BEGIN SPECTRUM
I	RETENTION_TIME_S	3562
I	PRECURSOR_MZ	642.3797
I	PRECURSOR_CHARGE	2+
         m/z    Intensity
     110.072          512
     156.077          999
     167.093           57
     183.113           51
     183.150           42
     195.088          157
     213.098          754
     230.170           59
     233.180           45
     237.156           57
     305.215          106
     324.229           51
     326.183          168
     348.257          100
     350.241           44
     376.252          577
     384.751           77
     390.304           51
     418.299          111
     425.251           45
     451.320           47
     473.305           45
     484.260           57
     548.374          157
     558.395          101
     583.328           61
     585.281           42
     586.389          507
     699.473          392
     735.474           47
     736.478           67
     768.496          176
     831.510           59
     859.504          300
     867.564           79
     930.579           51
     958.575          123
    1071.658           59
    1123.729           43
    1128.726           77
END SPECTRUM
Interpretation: (+304.21)-APIIC(+57.02)VLGH, 99%
Mods: a TMTpro tag on the N-terminus and carbamidomethylation on C5
Elemental formula: C52[13C]7H99N13[15N]2O14S
Theoretical neutral mass: 1282.7392 Da
Precursor error: +4.4 ppm
Explained intensity: 80%
Backbone bonds with an ion: 8 of 8
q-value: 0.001
Species: Homo sapiens
Residues the ladder does not order: none
Peak labels: y1 +H (156.08), y2 +G (213.10), y3 +L (326.18), y4 +V (425.25), y5 +C(+57.02) (585.28), b1 +(+304.21)-A (376.25), b2 +P (473.31), b3 +I (586.39), b4 +I (699.47), b5 +C(+57.02) (859.50), b6 +V (958.58), b7 +L (1071.66), y2-H2O (195.09), a1 (348.26), a3 (558.40), a5 (831.51), a6 (930.58), internal-PII (324.23), internal-PIIC(+57.02) (484.26), internal-PIIC(+57.02)V (583.33), immonium H (110.07), whole tag (305.22)

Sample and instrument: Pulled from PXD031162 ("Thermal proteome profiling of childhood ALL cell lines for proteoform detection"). Sample organism: Homo sapiens. The sample: material: cells; health: childhood B cell precursor acute lymphoblastic leukemia; extract: soluble protein after heat treatment; fraction: 55. Protein cleavage by trypsin. MS/MS on Q Exactive HF, fragmentation by HCD.